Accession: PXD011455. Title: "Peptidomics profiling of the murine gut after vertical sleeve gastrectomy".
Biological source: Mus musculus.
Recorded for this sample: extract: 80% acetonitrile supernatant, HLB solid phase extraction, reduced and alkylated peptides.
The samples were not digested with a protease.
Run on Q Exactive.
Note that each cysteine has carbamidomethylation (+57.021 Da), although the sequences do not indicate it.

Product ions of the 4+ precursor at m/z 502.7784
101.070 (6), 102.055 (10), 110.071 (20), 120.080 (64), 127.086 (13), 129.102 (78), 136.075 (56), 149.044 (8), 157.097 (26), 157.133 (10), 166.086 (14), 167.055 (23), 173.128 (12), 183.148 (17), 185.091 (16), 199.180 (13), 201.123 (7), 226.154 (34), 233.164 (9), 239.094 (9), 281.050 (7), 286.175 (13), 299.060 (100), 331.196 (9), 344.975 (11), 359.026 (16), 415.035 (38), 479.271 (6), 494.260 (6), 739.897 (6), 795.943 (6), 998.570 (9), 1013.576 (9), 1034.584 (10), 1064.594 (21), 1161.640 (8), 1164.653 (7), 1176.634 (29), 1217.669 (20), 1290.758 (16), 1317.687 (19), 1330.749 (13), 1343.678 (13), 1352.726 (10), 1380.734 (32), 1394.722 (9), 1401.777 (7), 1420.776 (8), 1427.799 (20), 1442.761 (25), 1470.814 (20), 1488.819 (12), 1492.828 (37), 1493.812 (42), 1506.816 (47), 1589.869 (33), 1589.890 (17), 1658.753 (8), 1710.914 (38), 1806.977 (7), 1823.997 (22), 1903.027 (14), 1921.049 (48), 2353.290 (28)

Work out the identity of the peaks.
331.196  y(3) +PKS
494.260  y(4) +Y
1506.816  y(12)
1710.914  y(14) +GF
1823.997  y(15) +I
1921.049  y(16) +P
185.091  b(2) +SP
1903.027  b(16)
1488.819  y(12)-H2O
1806.977  y(15)-NH3
157.097  a(2)
110.071  immonium H
120.080  immonium F
136.075  immonium Y

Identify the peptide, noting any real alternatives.
* SPIGFPHKRPHFLYPKS (99%)

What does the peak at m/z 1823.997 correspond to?
m/z 1823.997 = y(15); the last 15 residues (IGFPHKRPHFLYPKS), charge 1+.